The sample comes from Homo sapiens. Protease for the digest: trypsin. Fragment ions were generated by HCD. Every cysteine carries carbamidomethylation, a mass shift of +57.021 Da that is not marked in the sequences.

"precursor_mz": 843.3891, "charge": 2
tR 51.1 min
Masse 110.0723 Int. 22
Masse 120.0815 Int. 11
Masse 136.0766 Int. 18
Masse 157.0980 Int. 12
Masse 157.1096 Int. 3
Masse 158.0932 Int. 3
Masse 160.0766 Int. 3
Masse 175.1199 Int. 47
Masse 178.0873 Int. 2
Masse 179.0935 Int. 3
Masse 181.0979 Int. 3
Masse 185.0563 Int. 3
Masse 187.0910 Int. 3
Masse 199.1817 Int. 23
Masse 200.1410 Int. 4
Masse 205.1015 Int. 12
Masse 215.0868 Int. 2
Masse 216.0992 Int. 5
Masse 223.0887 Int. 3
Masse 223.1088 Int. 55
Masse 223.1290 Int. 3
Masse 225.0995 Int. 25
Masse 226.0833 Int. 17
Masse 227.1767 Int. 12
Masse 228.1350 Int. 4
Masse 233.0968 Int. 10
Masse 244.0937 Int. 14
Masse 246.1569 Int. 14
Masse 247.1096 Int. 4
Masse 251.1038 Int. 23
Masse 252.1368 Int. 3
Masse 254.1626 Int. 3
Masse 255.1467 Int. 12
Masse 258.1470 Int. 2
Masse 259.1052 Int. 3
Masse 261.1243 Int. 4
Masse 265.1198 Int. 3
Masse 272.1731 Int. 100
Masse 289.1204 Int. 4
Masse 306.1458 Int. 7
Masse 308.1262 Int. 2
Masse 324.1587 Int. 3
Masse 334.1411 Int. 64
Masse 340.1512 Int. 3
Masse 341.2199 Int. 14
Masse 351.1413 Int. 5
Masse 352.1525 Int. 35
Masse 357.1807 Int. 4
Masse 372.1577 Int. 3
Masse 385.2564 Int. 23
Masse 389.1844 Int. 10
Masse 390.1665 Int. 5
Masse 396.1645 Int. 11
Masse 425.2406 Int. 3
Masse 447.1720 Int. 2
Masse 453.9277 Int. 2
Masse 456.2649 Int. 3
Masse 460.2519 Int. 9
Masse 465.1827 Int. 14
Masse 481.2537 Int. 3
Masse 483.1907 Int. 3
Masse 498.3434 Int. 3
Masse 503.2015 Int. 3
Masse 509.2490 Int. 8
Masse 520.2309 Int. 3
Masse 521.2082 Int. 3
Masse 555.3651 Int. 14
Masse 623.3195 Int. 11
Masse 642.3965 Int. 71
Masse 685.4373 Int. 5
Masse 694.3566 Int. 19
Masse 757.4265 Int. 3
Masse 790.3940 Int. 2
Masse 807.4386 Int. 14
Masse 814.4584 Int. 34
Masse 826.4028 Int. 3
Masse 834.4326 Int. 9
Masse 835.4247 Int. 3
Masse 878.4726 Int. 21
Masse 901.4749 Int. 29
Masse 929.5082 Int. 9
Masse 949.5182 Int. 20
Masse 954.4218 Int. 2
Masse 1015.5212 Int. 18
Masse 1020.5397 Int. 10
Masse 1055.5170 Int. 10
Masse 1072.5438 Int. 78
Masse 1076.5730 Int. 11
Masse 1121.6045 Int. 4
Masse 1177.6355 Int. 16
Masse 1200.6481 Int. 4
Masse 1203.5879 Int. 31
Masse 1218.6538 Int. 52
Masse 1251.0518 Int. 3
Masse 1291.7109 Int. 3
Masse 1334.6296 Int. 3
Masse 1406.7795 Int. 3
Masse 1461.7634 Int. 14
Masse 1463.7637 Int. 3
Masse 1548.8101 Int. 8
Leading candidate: SYTMMGNSGDSGLIPR
Confidence: near certain, 99%
PTMs: none
Calculated mass: 1684.7549 Da
Intensity explained: 57%
Bond coverage: 13 of 15
Precursor neutral mass: 1684.764 Da
Order not shown by the fragments: S1-Y2, S8-G9
Interpreted peaks: 272.1731 -> y2+; 1072.5438 -> y11+; 642.3965 -> y6+; 334.1411 -> b3-H2O+; 223.1088 -> a2+; 175.1199 -> y1+; 352.1525 -> b3+; 1203.5879 -> y12+; 901.4749 -> y9+; 251.1038 -> b2+; 385.2564 -> y3+; 199.1817 -> int LI-CO; 136.0766 -> Imm-Y; 1015.5212 -> y10+; 465.1827 -> b4-H2O+; 555.3651 -> y5+; 255.1467 -> y2-NH3+; 205.1015 -> int TM-CO; 227.1767 -> int LI; 233.0968 -> int TM; 1055.5170 -> y11-NH3+; 247.1096 -> int YT-H2O; 1334.6296 -> y13+; 259.1052 -> int GNS; 158.0932 -> y1-NH3+; 498.3434 -> y4+; 265.1198 -> int YT; 254.1626 -> y2-H2O+; 483.1907 -> b4+; 757.4265 -> y7+; 324.1587 -> a3+; 157.1096 -> y1-H2O+; 215.0868 -> int TM-H2O; 258.1470 -> int SGL